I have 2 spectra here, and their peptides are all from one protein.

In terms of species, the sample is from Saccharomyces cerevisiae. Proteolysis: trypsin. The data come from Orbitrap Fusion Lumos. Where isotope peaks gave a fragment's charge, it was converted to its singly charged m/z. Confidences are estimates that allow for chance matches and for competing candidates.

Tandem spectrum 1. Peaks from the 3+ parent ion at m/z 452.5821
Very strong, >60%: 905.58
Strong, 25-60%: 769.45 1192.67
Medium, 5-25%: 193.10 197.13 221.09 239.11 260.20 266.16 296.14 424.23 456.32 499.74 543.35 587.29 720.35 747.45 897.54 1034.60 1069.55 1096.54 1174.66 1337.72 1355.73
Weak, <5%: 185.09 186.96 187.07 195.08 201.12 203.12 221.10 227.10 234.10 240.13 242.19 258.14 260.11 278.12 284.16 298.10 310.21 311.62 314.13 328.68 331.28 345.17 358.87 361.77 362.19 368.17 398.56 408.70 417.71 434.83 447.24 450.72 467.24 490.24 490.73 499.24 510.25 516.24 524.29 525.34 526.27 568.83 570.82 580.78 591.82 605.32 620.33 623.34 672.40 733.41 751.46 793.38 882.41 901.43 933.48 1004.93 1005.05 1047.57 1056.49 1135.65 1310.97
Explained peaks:
260.20: y2+
456.32: y4+
543.35: y5+
672.40: y6+
769.45: y7+
897.54: y8+
1034.60: y9+
1135.65: y10+
1192.67: y11+
221.09: b2+
587.29: b5+
450.72: b8++
499.24: b9++
1096.54: b10+
605.32: b11++
242.19: y2-H2O+
525.34: y5-H2O+
1174.66: y11-H2O+
882.41: b8-H2O+
490.24: b9-H2O++
193.10: a2+
1355.73: precursor+
278.12: internal-GTH-H2O
284.16: internal-SPV
296.14: internal-GTH
310.21: internal-PVL
314.13: internal-PES
424.23: internal-GTHK
510.25: internal-PESPV
623.34: internal-PESPVL
490.73: b9-H2O++ isotope
Likeliest peptide: YGTHKPESPVLK (confidence 0.99)

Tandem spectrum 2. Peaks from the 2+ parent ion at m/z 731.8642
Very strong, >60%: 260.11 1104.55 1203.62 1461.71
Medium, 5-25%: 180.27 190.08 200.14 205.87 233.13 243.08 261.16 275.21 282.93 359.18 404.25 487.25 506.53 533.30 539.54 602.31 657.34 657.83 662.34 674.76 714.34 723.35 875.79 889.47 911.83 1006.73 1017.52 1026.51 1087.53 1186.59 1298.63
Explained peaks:
275.21: y2+
404.25: y3+
533.30: y4+
662.34: y5+
889.47: y7+
1017.52: y8+
1104.55: y9+
1203.62: y10+
602.31: y10++
260.11: b2+
359.18: b3+
1087.53: y9-NH3+
1186.59: y10-NH3+
657.34: y11-H2O++
657.83: y11-NH3++
243.08: b2-NH3+
723.35: precursor-NH3++
Likeliest peptide: MQVSQNLEEEKK (confidence 0.99)

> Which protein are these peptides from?
Chitin biosynthesis protein CHS5 (CHS5, Q12114).

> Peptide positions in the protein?
MQVSQNLEEEKK (47-58), YGTHKPESPVLK (74-85).

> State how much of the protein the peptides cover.
4% (24 of 671 residues).